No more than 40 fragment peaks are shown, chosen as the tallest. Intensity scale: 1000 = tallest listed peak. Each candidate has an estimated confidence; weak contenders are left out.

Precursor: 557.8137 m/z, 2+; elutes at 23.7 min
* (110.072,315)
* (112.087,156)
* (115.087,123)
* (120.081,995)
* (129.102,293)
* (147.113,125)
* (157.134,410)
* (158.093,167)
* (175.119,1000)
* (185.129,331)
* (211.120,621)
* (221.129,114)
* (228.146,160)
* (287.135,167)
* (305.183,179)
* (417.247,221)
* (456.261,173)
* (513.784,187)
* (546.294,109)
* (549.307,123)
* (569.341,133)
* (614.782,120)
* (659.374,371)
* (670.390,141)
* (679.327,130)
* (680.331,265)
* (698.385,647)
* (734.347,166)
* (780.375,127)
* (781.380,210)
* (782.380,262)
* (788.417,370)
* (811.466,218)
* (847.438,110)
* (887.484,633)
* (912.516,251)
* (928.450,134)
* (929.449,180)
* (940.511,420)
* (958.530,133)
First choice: ARVELEIER
Reliability: 0.90
Mods: none
Formula: C47H83N15O16
Calculated monoisotopic mass: 1113.6142 Da
Precursor mass error: -1.2 ppm
Explained intensity: 57%
Cleavages seen: 7 of 8
Precursor neutral mass: 1113.613 Da
Fragment matches:
175.119  y1 +R
417.247  y3 +IE
546.294  y4 +E
659.374  y5 +L
788.417  y6 +E
887.484  y7 +V
228.146  b2 +AR
456.261  b4 +VE
569.341  b5 +L
698.385  b6 +E
811.466  b7 +I
940.511  b8 +E
158.093  y1-NH3
287.135  y2-NH3
513.784  y8-NH3²⁺
211.120  b2-NH3
670.390  a6
912.516  a8
549.307  prec-NH3²⁺
112.087  R-NH3 immonium

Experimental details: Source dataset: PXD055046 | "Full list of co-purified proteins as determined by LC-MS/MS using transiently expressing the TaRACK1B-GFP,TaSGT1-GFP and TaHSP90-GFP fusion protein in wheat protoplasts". The analysed material came from Triticum aestivum. Conditions of this sample: material: protoplasts; genotype: transient expression of TaSGT1-GFP; treatment: bait TaSGT1-GFP; time: 16 h after transfection; extract: immunoprecipitation eluate. The digesting enzyme was trypsin. MS/MS fragmentation: HCD.